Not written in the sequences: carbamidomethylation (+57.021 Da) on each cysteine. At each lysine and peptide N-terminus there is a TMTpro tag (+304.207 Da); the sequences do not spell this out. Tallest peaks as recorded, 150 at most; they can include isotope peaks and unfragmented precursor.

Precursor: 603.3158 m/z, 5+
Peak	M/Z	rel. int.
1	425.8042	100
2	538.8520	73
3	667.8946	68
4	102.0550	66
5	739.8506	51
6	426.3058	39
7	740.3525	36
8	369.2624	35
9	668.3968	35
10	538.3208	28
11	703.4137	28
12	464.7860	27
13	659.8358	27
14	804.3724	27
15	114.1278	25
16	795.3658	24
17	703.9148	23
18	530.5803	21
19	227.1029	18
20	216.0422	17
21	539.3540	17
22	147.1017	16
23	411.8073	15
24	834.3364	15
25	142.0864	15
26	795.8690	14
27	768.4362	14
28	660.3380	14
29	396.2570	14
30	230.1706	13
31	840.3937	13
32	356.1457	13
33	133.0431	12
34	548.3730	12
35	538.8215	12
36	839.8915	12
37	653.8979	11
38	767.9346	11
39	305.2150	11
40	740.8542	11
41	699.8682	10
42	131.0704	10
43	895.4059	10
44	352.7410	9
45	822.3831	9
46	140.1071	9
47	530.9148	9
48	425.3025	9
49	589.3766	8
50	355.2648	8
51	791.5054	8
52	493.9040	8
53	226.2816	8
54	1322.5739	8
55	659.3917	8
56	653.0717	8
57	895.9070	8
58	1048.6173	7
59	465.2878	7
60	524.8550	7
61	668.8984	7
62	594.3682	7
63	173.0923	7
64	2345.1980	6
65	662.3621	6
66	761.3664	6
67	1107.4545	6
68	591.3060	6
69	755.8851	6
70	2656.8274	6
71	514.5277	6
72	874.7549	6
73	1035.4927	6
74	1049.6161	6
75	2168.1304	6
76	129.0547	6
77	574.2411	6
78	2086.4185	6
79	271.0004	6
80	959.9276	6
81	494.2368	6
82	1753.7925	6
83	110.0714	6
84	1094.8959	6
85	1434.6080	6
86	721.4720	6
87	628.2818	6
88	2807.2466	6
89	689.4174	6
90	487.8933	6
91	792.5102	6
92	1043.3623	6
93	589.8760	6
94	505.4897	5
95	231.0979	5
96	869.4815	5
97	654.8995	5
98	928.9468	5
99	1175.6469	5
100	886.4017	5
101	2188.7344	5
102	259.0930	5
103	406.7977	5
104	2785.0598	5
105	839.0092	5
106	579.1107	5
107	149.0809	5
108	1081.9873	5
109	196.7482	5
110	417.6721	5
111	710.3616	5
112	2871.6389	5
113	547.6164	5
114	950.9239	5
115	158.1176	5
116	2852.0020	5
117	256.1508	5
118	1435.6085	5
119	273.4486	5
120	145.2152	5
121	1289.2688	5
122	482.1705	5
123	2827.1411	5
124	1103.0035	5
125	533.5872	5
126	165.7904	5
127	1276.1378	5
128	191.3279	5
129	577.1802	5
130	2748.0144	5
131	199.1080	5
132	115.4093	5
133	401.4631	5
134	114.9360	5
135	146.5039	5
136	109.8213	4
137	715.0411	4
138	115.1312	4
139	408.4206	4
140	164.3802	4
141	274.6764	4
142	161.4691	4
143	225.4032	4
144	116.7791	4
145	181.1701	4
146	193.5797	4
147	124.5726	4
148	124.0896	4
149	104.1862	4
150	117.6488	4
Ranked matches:
* KLPEEEAECY(+79.97)FHSRPK 99%
PTMs: phosphorylation on Y10
Chemical formula: C113[13C]21H210N27[15N]6O40PS
Calculated monoisotopic mass: 3011.5398 Da
Precursor error: +0.9 ppm
Intensity explained: 60%
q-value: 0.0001
Precursor neutral mass: 3011.543 Da
Residues whose order the peaks leave open: P3-E4, P15-K16
Peak identities: 548.3730 = y2 | 352.7410 = y3^2+ | 791.5054 = y4 | 396.2570 = y4^2+ | 464.7860 = y5^2+ | 538.3208 = y6^2+ | 659.8358 = y7^2+ | 739.8506 = y8^2+ | 804.3724 = y9^2+ | 839.8915 = y10^2+ | 1081.9873 = y14^2+ | 369.2624 = b1^2+ | 425.8042 = b2^2+ | 538.8520 = b4^2+ | 667.8946 = b6^2+ | 703.4137 = b7^2+ | 767.9346 = b8^2+ | 795.3658 = y9-18^2+ | 895.4059 = y11-18^2+ | 959.9276 = y12-18^2+ | 594.3682 = b5-18^2+ | 199.1080 = int. PE-28 | 227.1029 = int. PE | 231.0979 = int. EE-28 | 259.0930 = int. EE | 356.1457 = int. PEE | 102.0550 = Imm-E | 110.0714 = Imm-H | 133.0431 = Imm-C(cam) | 216.0422 = Imm-Y(ph) | 305.2150 = cleaved tag | 426.3058 = b2^2+ M+1 | 465.2878 = y5^2+ M+1 | 538.8215 = y6^2+ M+1 | 539.3540 = b4^2+ M+1 | 660.3380 = y7^2+ M+1 | 668.3968 = b6^2+ M+1 | 668.8984 = b6^2+ M+2 | 703.9148 = b7^2+ M+1 | 740.3525 = y8^2+ M+1 | 740.8542 = y8^2+ M+2 | 768.4362 = b8^2+ M+1 | 792.5102 = y4 M+1 | 795.8690 = y9-18^2+ M+1 | 840.3937 = y10^2+ M+1 | 895.9070 = y11-18^2+ M+1

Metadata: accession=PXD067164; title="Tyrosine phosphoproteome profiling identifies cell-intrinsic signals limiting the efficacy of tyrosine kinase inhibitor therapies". Species: Homo sapiens. The proteins had been digested by trypsin. Precursors were fragmented using HCD; instrument: Orbitrap Exploris 480.